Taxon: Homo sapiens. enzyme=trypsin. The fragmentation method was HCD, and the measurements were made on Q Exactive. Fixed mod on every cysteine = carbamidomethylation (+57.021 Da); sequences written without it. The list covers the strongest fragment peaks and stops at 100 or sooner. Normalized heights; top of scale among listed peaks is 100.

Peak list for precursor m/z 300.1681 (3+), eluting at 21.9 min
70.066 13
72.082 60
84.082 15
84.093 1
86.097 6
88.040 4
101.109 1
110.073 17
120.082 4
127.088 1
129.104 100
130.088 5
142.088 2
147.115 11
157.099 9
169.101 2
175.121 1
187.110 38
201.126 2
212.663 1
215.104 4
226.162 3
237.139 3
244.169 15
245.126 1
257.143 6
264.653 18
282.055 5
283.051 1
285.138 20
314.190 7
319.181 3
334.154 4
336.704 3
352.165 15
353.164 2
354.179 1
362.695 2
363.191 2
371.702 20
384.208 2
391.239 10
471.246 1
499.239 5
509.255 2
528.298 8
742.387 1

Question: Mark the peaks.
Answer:
147.115 → y1
244.169 → y2
391.239 → y3
528.298 → y4
264.653 → y4^2
314.190 → y5^2
371.702 → y6^2
157.099 → b2
130.088 → y1-NH3
362.695 → y6-H2O^2
363.191 → y6-NH3^2
129.104 → a2
187.110 → internal VD-CO
215.104 → internal VD
237.139 → internal VH
257.143 → internal HF-CO
285.138 → internal HF
352.165 → internal DVH
384.208 → internal VHF
499.239 → internal DVHF
70.066 → immonium P
72.082 → immonium V
84.082 → immonium K-NH3
88.040 → immonium D
101.109 → immonium K
110.073 → immonium H
120.082 → immonium F

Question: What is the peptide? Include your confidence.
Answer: GVDVHFPK
Estimated probability: 99%
Close rivals: none found

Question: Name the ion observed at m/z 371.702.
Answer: Identity of m/z 371.702: y6^2 - the last 6 residues (DVHFPK), charge 2+.

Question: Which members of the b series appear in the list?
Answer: b2.